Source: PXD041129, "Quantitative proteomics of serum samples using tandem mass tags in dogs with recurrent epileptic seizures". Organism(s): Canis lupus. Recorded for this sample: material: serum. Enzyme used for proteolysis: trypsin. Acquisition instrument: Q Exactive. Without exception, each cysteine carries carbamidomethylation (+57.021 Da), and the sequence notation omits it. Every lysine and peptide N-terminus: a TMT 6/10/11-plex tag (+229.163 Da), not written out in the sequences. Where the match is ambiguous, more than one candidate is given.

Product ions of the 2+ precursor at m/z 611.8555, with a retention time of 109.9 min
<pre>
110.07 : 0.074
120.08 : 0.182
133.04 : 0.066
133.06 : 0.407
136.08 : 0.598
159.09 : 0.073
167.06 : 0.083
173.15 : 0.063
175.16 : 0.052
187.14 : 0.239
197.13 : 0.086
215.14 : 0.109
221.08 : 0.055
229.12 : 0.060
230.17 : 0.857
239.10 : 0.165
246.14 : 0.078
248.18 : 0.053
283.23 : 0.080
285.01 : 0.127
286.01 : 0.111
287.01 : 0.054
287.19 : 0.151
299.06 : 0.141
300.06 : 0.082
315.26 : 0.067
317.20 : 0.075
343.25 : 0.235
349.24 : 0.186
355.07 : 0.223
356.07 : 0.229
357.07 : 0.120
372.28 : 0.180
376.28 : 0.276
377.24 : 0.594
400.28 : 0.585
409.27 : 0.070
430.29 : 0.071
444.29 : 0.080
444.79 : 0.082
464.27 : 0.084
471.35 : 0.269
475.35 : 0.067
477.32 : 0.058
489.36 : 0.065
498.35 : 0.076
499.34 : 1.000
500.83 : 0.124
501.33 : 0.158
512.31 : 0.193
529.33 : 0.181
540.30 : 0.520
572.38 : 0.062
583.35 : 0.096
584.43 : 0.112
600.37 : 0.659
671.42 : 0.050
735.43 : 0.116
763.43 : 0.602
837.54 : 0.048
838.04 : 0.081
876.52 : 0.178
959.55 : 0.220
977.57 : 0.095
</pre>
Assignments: y1 +N (133.06); y2 +I (246.14); b1 +L (343.25); b2 +W (529.33); b3 +A (600.37); b4 +Y (763.43); b5 +L (876.52); b6 +T (977.57); y2-NH3 (229.12); b6-H2O (959.55); a1 (315.26); a2 (501.33); a3 (572.38); imm Y (136.08); imm W (159.09); whole tag (230.17)
Proposed peptide: LWAYLTIN (prob. 99%)
Mods: only the fixed ones | Molecular formula: C57[13C]4H92N11[15N]O14 | Bonds covered: 7 of 7 | Specificity: one end was not made by the enzyme | Order not fixed by the main ion series: none